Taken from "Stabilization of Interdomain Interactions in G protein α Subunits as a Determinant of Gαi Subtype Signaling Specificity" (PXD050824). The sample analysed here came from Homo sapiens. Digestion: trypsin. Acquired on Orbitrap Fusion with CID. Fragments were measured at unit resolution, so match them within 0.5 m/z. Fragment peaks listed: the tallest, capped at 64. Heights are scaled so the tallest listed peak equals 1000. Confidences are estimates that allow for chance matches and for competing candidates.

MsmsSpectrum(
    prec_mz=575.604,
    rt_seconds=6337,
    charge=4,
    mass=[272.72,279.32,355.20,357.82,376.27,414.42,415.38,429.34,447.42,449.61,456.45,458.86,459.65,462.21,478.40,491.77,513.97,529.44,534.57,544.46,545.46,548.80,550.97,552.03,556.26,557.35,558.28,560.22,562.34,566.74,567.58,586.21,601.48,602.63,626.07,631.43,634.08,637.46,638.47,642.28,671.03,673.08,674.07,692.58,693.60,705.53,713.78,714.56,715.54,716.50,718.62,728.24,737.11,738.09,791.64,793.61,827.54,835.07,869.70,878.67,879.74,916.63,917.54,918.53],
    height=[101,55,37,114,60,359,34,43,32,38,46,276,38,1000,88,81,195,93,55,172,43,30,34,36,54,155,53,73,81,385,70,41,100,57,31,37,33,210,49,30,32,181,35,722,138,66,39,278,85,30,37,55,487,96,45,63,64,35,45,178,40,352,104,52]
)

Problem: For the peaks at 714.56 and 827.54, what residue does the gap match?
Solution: Delta = 112.98; match: leucine or isoleucine (L/I) (residue mass 113.08).

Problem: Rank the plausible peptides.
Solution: [+229.1629]-SLGNILQAK[+229.1629]PTSSPAK[+229.1629] (99%)

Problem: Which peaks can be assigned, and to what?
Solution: b9 2+ at 692.58, y10 2+ at 737.11, b6 2+ at 414.42, y7 at 916.63, b5 at 714.56, y7 2+ at 458.86, y8 2+ at 637.46, b8 2+ at 513.97, y9 2+ at 673.08, b13 2+ at 878.67, y3 at 544.46, b5 2+ at 357.82, y7 M+1 at 917.54, y3 2+ at 272.72, b4 at 601.48, y11 3+ at 529.44, b7 2+ at 478.40, b5 M+1 at 715.54, y10 3+ at 491.77, b6 at 827.54, y11 2+ at 793.61, y1 at 376.27, b11 2+ at 791.64, y3 M+1 at 545.46, y4 at 631.43, y5 at 718.62, b12 2+ at 835.07, y2 at 447.42

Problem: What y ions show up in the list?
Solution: y1, y2, y3, y4, y5, y7, y8, y9, y10 and y11.

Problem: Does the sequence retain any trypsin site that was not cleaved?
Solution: None present.

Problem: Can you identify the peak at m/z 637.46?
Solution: The signal at m/z 637.46 is annotated y8 2+: the last 8 residues (KPTSSPAK), charge 2+.

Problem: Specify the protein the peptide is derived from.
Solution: Treacle protein (TCOF1, Q13428), residues 571 to 586.